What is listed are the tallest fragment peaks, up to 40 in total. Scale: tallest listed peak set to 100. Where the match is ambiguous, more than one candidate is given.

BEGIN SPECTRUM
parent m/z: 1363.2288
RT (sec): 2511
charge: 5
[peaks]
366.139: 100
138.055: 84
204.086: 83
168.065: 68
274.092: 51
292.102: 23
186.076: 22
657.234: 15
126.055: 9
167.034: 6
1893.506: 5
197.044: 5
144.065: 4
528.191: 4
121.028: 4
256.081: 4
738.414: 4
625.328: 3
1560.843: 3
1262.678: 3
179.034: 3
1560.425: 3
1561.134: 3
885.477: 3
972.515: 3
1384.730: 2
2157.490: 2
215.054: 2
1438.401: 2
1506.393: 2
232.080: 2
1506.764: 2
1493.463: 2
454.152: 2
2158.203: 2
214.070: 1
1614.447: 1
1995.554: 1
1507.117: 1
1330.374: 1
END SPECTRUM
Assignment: unknown

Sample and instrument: Material from Homo sapiens was analysed. Serum proteomes were profiled longitudinally in mother-infant dyads with HLA-conferred type 1 diabetes susceptibility, where infants were weaned to extensively hydrolyzed or regular infant formula. Maternal samples were taken in pregnancy, at delivery and postpartum, and infant samples from cord blood onward, to study feeding effects, dyad correlations and perinatal and age-related changes. Sample details: material: serum; clinical group: HLA-conferred type 1 diabetes risk; time: time of delivery. Cleavage enzyme: trypsin. Mass spectrometer: Q Exactive HF. Fragmentation method: HCD.